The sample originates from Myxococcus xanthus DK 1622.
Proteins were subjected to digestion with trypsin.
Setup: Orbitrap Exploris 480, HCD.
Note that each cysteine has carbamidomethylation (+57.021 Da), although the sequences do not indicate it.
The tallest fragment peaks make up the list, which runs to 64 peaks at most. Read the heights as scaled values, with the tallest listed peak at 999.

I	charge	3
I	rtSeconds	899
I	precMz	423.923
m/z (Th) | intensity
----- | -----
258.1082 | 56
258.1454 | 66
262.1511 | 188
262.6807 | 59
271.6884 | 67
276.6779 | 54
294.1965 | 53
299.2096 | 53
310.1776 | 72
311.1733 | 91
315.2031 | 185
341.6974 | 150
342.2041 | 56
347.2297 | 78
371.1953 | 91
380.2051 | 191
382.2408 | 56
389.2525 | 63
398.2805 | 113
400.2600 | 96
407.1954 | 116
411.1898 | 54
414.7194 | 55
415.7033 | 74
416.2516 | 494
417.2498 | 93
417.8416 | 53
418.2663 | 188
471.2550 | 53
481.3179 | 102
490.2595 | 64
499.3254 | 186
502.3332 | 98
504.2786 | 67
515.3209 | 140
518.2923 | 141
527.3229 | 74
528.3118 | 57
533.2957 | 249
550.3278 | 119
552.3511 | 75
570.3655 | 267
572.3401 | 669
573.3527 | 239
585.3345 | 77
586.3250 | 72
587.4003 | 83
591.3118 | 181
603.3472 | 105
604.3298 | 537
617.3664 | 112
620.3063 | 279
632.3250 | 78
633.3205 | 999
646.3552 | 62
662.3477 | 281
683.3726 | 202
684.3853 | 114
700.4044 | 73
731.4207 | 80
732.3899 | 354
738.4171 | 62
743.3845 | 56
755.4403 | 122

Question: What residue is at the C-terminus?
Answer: Lysine, i.e. K.

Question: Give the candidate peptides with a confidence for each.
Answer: GLKVTAQGVTAPK (99%)

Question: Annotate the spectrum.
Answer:
| m/z | ion |
|---|---|
| 258.1454 | internal GVT |
| 276.6779 | b6-H2O^2 |
| 299.2096 | b3 |
| 315.2031 | y3 |
| 341.6974 | y7-H2O^2 |
| 398.2805 | b4 |
| 400.2600 | internal KVTA |
| 416.2516 | y4 |
| 481.3179 | b5-H2O |
| 499.3254 | b5 |
| 515.3209 | y5 |
| 550.3278 | y11^2 |
| 552.3511 | b6-H2O |
| 570.3655 | b6 |
| 572.3401 | y6 |
| 683.3726 | y7-NH3 |
| 700.4044 | y7 |
| 738.4171 | b8-NH3 |
| 755.4403 | b8 |

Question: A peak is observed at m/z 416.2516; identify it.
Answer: m/z 416.2516 is identified as y4, representing the last 4 residues (TAPK), charge 1+.